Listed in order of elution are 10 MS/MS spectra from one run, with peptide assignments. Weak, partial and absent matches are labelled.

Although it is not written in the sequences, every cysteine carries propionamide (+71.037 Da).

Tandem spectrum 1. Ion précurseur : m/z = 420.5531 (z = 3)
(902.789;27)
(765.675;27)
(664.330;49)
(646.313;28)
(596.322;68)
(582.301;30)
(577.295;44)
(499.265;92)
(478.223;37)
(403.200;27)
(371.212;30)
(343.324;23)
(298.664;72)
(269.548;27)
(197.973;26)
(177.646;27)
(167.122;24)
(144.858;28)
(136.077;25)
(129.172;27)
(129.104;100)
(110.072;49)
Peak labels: 499.265 (y5), 596.322 (y6 +P), 298.664 (y6++), 478.223 (b4), 577.295 (b5 +V), 664.330 (b6 +S), 129.104 (y1-H2O), 403.200 (b3-H2O), 646.313 (b6-H2O), 110.072 (imm(H)), 136.077 (imm(Y))
Ranking: {"KYEGVSPAGSHK": "85%"}
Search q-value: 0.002
Specificity: one end was not made by the enzyme

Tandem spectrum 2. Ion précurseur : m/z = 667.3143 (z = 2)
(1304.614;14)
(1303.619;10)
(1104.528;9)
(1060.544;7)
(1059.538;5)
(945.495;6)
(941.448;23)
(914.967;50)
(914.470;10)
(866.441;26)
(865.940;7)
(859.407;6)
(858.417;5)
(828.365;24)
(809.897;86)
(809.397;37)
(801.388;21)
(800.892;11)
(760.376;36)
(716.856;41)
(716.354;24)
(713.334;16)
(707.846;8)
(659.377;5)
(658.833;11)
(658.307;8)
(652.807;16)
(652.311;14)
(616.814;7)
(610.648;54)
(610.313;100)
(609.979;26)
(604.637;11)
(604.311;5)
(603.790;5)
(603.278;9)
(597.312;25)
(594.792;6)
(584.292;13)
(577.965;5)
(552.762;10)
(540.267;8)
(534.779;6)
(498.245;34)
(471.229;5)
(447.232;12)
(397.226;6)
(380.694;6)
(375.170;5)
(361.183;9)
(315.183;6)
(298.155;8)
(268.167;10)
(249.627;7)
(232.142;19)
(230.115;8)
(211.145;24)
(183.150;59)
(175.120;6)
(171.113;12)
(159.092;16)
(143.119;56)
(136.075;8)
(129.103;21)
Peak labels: 175.120 (y1 +R), 447.232 (y4 +GQS), 584.292 (y5 +H), 713.334 (y6 +E), 828.365 (y7 +D), 941.448 (y8 +L), 471.229 (y8++), 552.762 (y9++ +Y), 603.278 (y10++ +T), 230.115 (b3 +GAT), 375.170 (b4-H2O), 658.307 (precursor-H2O++), 136.075 (imm(Y))
Ranking: {"GATYLDEHGQSR": "90%"}
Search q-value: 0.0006
Specificity: one end was not made by the enzyme

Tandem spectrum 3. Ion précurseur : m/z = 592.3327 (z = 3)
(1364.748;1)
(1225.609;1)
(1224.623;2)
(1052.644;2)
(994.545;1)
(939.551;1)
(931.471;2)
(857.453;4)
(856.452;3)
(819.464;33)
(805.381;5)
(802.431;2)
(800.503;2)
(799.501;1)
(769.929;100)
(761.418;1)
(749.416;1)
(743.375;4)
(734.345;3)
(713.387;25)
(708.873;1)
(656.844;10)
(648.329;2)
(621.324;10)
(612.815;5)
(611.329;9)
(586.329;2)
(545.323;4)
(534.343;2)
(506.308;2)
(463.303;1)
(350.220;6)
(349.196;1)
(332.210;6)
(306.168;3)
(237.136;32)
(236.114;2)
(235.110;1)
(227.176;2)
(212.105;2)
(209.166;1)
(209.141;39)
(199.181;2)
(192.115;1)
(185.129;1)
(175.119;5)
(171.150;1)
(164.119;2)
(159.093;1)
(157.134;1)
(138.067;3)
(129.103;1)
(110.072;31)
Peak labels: -
Ranking: no confident match

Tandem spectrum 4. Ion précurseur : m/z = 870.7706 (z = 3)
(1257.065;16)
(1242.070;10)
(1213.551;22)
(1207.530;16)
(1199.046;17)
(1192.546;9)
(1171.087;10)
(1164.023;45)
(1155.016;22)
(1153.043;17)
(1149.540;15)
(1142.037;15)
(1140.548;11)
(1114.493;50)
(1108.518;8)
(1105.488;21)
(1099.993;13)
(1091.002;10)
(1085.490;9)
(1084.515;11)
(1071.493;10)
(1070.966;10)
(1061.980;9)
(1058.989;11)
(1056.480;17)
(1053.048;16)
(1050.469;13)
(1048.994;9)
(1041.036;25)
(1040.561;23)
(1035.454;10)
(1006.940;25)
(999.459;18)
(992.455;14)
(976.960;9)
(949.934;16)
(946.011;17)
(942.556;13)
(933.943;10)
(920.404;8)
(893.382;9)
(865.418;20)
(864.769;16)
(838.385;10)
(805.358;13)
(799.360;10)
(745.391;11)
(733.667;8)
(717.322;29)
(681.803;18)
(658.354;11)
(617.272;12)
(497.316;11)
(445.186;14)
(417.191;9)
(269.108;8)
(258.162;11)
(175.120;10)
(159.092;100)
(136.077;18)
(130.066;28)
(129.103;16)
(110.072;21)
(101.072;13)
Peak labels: 942.556 (y10), 1171.087 (y22++), 269.108 (b2 +MH), 617.272 (b10++), 681.803 (b11++ +E), 717.322 (b12++ +A), 920.404 (b16++), 1061.980 (b19++ +IVA), 129.103 (y1-H2O), 864.769 (precursor-NH3+++), 110.072 (imm(H)), 136.077 (imm(Y))
Ranking: {"MHANHREEIDEAYAGDIVAAVGLK via the M+1 peak": "75%"}

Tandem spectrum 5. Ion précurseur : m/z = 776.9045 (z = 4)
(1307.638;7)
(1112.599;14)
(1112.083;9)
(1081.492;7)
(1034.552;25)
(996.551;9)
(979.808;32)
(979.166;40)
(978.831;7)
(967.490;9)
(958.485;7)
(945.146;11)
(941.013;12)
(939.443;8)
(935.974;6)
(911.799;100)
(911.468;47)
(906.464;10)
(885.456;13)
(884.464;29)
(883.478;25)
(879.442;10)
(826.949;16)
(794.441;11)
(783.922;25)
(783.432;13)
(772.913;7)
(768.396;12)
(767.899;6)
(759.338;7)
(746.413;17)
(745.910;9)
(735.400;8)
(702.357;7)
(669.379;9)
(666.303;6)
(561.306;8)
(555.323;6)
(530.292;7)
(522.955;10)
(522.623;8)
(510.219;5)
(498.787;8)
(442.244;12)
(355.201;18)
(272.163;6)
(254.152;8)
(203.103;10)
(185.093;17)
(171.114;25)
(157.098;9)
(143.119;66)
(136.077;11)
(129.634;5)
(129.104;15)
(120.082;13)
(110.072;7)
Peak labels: 561.306 (y5), 746.413 (y7 +GK), 883.478 (y8 +H), 442.244 (y8++), 996.551 (y9 +I), 498.787 (y9++), 555.323 (y10++ +I), 669.379 (y12++ +ID), 171.114 (b2 +GI), 272.163 (b3 +T), 939.443 (b10), 254.152 (b3-H2O), 355.201 (b4-H2O), 143.119 (a2), 510.219 (internal PSGMH), 110.072 (imm(H))
Ranking: {"GITTPSGMHGVW[+15.9949]LDSPIIDIIHGKGTVER via the M+2 peak": "40%", "GITTPSGM[+15.9949]HGVWLDSPIIDIIHGKGTVER via the M+2 peak": "20%", "GITTPSGMHGVWLDSP[+15.9949]IIDIIHGKGTVER via the M+2 peak": "15%", "GITTPSGMH[+15.9949]GVWLDSPIIDIIHGKGTVER via the M+2 peak": "5%"}
Too few site-determining ions to place the modification firmly.

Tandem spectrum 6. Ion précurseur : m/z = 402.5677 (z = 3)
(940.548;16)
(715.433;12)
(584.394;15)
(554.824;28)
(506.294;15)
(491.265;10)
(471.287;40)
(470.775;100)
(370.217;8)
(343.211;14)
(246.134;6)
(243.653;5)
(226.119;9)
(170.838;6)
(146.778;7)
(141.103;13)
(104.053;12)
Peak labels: 343.211 (y3 +APR), 584.394 (y5 +IK), 715.433 (y6 +M), 940.548 (y8 +PQ), 470.775 (y8++), 506.294 (y9++ +A), 554.824 (y10++ +P), 370.217 (y10+++), 491.265 (b5), 226.119 (internal PQ), 104.053 (imm(M))
Ranking: {"PPAPQMIKAPR": "99%"}
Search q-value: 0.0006
Specificity: one end was not made by the enzyme

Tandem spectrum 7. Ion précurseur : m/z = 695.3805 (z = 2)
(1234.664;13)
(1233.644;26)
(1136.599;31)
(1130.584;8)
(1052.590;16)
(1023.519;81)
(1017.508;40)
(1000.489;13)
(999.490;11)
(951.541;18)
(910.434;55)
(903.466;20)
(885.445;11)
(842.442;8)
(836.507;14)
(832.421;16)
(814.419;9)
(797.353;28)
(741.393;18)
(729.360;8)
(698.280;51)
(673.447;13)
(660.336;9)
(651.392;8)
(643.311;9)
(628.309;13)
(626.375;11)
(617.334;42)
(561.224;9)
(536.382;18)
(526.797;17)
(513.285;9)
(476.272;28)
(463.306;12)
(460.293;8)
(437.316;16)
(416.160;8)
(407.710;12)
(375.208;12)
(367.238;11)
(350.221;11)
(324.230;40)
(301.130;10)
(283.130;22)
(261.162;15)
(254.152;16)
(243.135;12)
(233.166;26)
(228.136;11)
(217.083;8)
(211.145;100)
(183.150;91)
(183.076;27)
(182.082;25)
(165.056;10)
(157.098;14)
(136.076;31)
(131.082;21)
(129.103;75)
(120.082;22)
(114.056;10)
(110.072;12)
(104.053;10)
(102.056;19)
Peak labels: 182.082 (y1 +Y), 283.130 (y2 +T), 561.224 (y4 +YD), 698.280 (y5 +H), 797.353 (y6 +V), 910.434 (y7 +L), 1023.519 (y8 +I), 1136.599 (y9 +L), 1233.644 (y10 +P), 617.334 (y10++), 157.098 (b2 +GV), 254.152 (b3 +P), 367.238 (b4 +L), 129.103 (a2), 324.230 (internal PLI), 350.221 (internal LVH), 416.160 (internal HYD), 437.316 (internal PLIL), 463.306 (internal ILVH), 513.285 (internal LVHY), 536.382 (internal PLILV), 673.447 (internal PLILVH), 110.072 (imm(H)), 136.076 (imm(Y))
Ranking: {"GVPLILVHYDTY": "99%"}
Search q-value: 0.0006
Specificity: one end was not made by the enzyme

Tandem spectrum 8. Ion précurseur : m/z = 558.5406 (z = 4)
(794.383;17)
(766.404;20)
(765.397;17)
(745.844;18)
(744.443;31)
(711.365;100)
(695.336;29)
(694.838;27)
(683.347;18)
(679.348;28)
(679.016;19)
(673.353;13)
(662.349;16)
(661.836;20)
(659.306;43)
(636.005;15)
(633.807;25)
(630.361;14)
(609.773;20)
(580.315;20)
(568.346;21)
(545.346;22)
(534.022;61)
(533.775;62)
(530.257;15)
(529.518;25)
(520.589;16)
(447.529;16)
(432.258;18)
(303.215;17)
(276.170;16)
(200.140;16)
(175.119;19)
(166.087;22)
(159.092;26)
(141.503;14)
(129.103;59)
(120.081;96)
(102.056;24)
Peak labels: 175.119 (y1 +R), 303.215 (y2 +K), 432.258 (y3 +E), 545.346 (y4 +I), 744.443 (y6 +AQ), 633.807 (y11++), 683.347 (y12++ +V), 636.005 (y17+++), 679.016 (y18+++ +E), 711.365 (y19+++ +P), 533.775 (y19++++), 102.056 (imm(E)), 534.022 (y19++++ M+1), 679.348 (y18+++ M+1)
Ranking: {"VPELDAQLVAENVAAQIEKR with a calcium ion in place of two protons (+37.947 Da); the site is not settled": "90%"}

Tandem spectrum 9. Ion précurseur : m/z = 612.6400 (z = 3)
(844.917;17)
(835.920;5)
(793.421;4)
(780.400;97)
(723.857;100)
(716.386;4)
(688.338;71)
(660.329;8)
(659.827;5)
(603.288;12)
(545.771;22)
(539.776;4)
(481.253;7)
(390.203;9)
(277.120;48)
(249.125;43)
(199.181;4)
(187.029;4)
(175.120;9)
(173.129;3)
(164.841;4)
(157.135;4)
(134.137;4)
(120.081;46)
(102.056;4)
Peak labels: 175.120 (y1 +R), 481.253 (y8++), 545.771 (y9++ +E), 603.288 (y10++ +D), 659.827 (y11++ +I), 688.338 (y12++ +G), 723.857 (y13++ +A), 780.400 (y14++ +L), 844.917 (y15++ +E), 277.120 (b2 +FE), 390.203 (b3 +L), 835.920 (y15-H2O++), 249.125 (a2), 102.056 (imm(E)), 120.081 (imm(F)), 660.329 (y11++ M+1)
Ranking: {"FELAGIDEEVAREAMR": "99%"}
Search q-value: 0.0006
Specificity: one end was not made by the enzyme

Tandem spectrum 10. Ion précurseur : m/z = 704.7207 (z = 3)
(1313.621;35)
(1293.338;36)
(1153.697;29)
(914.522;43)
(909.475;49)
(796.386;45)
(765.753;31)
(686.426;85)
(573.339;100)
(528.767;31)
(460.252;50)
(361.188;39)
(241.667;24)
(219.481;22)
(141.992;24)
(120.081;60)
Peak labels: -
Ranking: none found

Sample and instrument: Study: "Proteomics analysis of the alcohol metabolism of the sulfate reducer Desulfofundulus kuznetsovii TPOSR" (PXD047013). The sample derives from Desulfofundulus sp. TPOSR. Sample details: strain: TPOSR (DSM 110707); genome: GCF_011393055.1; material: cells; treatment: lactate (20 mM) as electron donor; time: mid-exponential phase. The proteins were cleaved with trypsin. MS2 spectra: HCD, acquired on Orbitrap Exploris 480.